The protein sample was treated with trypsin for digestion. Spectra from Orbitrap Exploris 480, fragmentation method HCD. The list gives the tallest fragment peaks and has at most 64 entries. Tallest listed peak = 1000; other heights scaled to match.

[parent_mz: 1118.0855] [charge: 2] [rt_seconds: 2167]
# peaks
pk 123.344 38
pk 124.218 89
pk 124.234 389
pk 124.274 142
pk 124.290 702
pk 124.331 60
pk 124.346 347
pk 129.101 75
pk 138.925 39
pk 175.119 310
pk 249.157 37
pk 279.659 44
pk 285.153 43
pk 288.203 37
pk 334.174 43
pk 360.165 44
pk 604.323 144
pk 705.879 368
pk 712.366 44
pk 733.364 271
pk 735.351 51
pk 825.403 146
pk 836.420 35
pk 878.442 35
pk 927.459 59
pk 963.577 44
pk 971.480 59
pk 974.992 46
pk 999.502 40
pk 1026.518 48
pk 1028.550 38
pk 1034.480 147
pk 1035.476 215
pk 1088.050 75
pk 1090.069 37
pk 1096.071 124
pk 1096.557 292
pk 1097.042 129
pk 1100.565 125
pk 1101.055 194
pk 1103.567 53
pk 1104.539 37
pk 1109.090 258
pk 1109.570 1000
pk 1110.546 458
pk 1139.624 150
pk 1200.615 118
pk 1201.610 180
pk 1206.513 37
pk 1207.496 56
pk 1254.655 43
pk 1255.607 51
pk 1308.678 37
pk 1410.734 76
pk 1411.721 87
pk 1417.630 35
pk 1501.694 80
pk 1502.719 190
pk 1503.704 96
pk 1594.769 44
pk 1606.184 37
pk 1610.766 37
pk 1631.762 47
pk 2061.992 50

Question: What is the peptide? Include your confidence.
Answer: YLGFKTDRDIVSQFYNIR - 99%

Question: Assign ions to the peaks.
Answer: y1 at 175.119 | y2 at 288.203 | y5 at 712.366 | y7 at 927.459 | y8 at 1026.518 | y9 at 1139.624 | y10 at 1254.655 | y11 at 1410.734 | y11^2+ at 705.879 | b3 at 334.174 | b7 at 825.403 | b9 at 1096.557 | b11 at 1308.678 | y16-NH3^2+ at 971.480 | a2 at 249.157 | prec-H2O^2+ at 1109.090 | prec-NH3^2+ at 1109.570
Likely also present: VNAFANALARGDWDEAGVAMR, charge 2, m/z 1117.54; its peaks: b3 at 285.153 | y6 at 604.323 | y7 at 733.364 | y11 at 1206.513